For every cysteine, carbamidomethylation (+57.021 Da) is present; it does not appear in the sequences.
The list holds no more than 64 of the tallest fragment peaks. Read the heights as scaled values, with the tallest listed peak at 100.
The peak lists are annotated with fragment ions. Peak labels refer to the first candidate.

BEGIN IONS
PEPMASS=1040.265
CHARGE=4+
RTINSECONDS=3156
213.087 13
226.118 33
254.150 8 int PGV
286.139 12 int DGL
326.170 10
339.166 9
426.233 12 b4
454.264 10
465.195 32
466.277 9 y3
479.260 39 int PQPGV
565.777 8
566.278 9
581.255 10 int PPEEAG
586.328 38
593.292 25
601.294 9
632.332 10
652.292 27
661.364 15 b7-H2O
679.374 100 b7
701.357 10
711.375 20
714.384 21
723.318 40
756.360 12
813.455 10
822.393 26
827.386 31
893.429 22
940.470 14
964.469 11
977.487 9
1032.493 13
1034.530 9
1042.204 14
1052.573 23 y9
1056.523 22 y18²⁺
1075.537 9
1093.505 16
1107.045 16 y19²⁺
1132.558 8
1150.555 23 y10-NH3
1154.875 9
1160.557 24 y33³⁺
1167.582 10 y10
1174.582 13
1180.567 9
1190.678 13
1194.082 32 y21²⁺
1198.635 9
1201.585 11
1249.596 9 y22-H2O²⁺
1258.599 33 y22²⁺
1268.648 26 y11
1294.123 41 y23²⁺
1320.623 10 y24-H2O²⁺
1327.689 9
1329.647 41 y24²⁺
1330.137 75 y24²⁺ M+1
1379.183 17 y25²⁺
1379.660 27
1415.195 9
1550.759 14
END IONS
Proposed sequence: VTPQPGVPPEEAGAAVAAESSTGIWTTVWTDGLTSLDRYK (confidence 0.90)
Modifications: none; Molecular formula: C185H285N47O62; Explained intensity: 48%; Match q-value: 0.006; From protein: Ribulose bisphosphate carboxylase large chain (LOC107816460, A0A1S4C957); Location: 49-88; Order not fixed by the main ion series: V1-Q4, P5-V7, P8-A15, G23-W29, G32-D37, R38-K40

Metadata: Sample from Nicotiana benthamiana. The digestion used trypsin. Acquired on Q Exactive with HCD.